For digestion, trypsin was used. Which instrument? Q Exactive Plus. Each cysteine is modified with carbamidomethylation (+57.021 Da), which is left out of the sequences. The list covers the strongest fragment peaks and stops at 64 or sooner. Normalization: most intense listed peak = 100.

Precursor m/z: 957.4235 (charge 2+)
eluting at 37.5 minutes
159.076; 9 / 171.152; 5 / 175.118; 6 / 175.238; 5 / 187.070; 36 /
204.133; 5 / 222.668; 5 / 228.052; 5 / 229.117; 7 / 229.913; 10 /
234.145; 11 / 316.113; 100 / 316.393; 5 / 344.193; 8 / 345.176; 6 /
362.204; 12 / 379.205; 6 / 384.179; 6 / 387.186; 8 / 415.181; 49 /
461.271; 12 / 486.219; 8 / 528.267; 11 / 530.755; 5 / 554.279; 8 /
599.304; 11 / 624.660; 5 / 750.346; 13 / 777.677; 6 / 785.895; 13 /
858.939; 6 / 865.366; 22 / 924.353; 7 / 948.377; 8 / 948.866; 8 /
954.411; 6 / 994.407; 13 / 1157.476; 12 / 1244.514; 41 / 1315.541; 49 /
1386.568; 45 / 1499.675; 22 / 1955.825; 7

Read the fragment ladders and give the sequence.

Precursor record: m/z 957.4235 | charge 2+ | neutral mass 1912.832 Da.

In the y series, reading runs from the C-terminus and begins at water plus a proton (19.018):
y2 234.145: +215.127 = a gap consistent with K + S
y3 362.204: +128.059 = Q
y4 461.271: +99.067 = V
y6 750.346: +289.075 = a gap consistent with C(+57.02) + E
y7 865.366: +115.020 = D
y8 994.407: +129.041 = E
y9 1157.476: +163.069 = Y
y10 1244.514: +87.038 = S
y11 1315.541: +71.027 = A
y12 1386.568: +71.027 = A
Delta mass, final y ion to intact peptide (MH+): 527.27 = a gap of unknown composition

Beginning at a proton (1.007), read the b ions from the N-terminus:
b? 187.070: +186.063 = a gap consistent with W, or A + D, or E + G
b? 316.113: +129.043 = E
b? 415.181: +99.068 = V
b? 528.267: +113.086 = L/I
b? 599.304: +71.037 = A

That gives [186.063 Da]EVLAASYED[289.075 Da]VQ[215.127 Da]; these steps do not settle the rest. L is written for L/I.

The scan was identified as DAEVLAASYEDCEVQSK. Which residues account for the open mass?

- DA: calculated 186.064, observed 186.063
- C[Carbamidomethyl]E: calculated 289.073, observed 289.075
- SK: calculated 215.127, observed 215.127
Whole peptide: calculated 1912.836 Da, measured 1912.832.

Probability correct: 99%
Annotated peaks: 159.08 [a2], 187.07 [b2], 229.12 [EV internal], 234.15 [y2], 316.11 [b3], 344.19 [y3-H2O], 345.18 [y3-NH3], 362.20 [y3], 387.19 [a4], 415.18 [b4], 461.27 [y4], 528.27 [b5], 599.30 [b6], 750.35 [y6], 865.37 [y7], 994.41 [y8], 1157.48 [y9], 1244.51 [y10], 1315.54 [y11], 1386.57 [y12], 1499.68 [y13]